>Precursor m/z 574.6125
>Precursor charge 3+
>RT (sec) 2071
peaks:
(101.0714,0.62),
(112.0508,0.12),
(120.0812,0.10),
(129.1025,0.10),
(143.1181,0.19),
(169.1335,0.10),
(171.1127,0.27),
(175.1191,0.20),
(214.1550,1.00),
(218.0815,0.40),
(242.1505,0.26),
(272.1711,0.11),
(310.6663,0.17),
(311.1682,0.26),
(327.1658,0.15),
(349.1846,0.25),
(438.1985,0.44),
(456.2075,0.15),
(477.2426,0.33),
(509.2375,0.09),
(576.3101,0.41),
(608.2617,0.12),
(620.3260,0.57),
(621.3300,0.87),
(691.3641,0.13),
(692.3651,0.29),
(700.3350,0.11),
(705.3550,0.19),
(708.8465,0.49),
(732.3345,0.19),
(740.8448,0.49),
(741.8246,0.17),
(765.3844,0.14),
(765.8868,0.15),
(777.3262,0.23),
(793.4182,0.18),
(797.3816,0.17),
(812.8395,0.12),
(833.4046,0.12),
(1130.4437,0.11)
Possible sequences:
* (cam)-ALSRQEM(ox)QEVQSSR (prob. 80%)
* another sequence or form (prob. 20%)
Neutral mass: 1720.816 Da
Annotation: 175.1191 is y1, 349.1846 is y3, 477.2426 is y4, 576.3101 is y5, 705.3550 is y6, 833.4046 is y7, 740.8448 is y12^2, 797.3816 is y13^2, 242.1505 is b2, 509.2375 is b8^2, 708.8465 is y12-64^2, 732.3345 is y12-17^2, 765.3844 is y13-64^2, 311.1682 is b3-18, 101.0714 is a1, 214.1550 is a2, 765.8868 is y13-64^2 iso1

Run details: Sample source (organism): Homo sapiens. Digestion enzyme: trypsin. Instrument = Q Exactive HF; fragmentation = HCD.